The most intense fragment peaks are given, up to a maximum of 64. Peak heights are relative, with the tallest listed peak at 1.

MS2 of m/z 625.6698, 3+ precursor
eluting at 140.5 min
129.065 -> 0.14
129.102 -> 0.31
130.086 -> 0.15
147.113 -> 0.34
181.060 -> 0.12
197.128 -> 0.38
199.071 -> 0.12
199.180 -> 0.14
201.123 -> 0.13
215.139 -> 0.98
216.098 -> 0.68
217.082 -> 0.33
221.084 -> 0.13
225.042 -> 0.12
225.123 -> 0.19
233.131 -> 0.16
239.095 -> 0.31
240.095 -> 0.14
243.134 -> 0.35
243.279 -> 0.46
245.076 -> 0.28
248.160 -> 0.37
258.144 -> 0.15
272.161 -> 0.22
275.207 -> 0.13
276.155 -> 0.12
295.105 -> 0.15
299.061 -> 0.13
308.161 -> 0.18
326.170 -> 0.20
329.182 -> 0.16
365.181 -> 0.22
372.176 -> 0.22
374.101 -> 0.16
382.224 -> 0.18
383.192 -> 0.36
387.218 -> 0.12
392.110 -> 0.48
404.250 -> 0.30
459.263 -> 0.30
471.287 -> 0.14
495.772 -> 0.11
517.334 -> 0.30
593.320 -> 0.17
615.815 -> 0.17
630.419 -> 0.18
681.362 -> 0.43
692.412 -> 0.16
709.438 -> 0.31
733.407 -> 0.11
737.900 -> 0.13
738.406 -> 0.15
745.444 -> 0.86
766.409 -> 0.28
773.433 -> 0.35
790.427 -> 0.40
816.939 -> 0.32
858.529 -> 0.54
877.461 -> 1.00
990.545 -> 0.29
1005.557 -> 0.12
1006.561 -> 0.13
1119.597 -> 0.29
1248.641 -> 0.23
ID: ELTGLLEEISGSEELKK
Est. probability: 0.98
Mods: none | Formula: C81H139N19O31 | Error: -0.5 ppm | Matched intensity: 49% | Bond coverage: 13 of 16 | Observed mass: 1873.988 Da | Order not shown by the fragments: E1-L2, S12-E13, E14-L15
Explained peaks:
129.065 -> 0.14 <unknown>
129.102 -> 0.31 <y1-H2O>
130.086 -> 0.15 <y1-NH3>
147.113 -> 0.34 <y1>
181.060 -> 0.12 <unknown>
197.128 -> 0.38 <unknown>
199.071 -> 0.12 <SE-H2O internal>
199.180 -> 0.14 <unknown>
201.123 -> 0.13 <IS internal>
215.139 -> 0.98 <a2>
216.098 -> 0.68 <unknown>
217.082 -> 0.33 <SE internal>
221.084 -> 0.13 <unknown>
225.042 -> 0.12 <unknown>
225.123 -> 0.19 <b2-H2O>
233.131 -> 0.16 <unknown>
239.095 -> 0.31 <unknown>
240.095 -> 0.14 <unknown>
243.134 -> 0.35 <b2>
243.279 -> 0.46 <unknown>
245.076 -> 0.28 <unknown>
248.160 -> 0.37 <unknown>
258.144 -> 0.15 <ISG internal>
272.161 -> 0.22 <LTG internal>
275.207 -> 0.13 <y2>
276.155 -> 0.12 <unknown>
295.105 -> 0.15 <unknown>
299.061 -> 0.13 <unknown>
308.161 -> 0.18 <unknown>
326.170 -> 0.20 <b3-H2O>
329.182 -> 0.16 <unknown>
365.181 -> 0.22 <unknown>
372.176 -> 0.22 <LEE internal>
374.101 -> 0.16 <unknown>
382.224 -> 0.18 <unknown>
383.192 -> 0.36 <b4-H2O>
387.218 -> 0.12 <unknown>
392.110 -> 0.48 <unknown>
404.250 -> 0.30 <unknown>
459.263 -> 0.30 <unknown>
471.287 -> 0.14 <unknown>
495.772 -> 0.11 <y9++>
517.334 -> 0.30 <y4>
593.320 -> 0.17 <unknown>
615.815 -> 0.17 <y11-H2O++>
630.419 -> 0.18 <unknown>
681.362 -> 0.43 <y12++>
692.412 -> 0.16 <unknown>
709.438 -> 0.31 <unknown>
733.407 -> 0.11 <y6>
737.900 -> 0.13 <y13++>
738.406 -> 0.15 <b7-H2O>
745.444 -> 0.86 <unknown>
766.409 -> 0.28 <y14++>
773.433 -> 0.35 <unknown>
790.427 -> 0.40 <y7>
816.939 -> 0.32 <y15++>
858.529 -> 0.54 <unknown>
877.461 -> 1.00 <y8>
990.545 -> 0.29 <y9>
1005.557 -> 0.12 <unknown>
1006.561 -> 0.13 <unknown>
1119.597 -> 0.29 <y10>
1248.641 -> 0.23 <y11>

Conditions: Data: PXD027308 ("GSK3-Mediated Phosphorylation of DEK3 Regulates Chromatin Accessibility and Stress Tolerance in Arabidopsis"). Derived from Arabidopsis thaliana. Sample details: material: seedling nuclei; time: 10 days old; genotype: DEK3 T313A-GFP (phospho-null); treatment: GFP immunoprecipitation; extract: anti-GFP pull-down of cross-linked nuclear extract. Enzyme: trypsin. Instrument used: Q Exactive. Fragmentation used: HCD.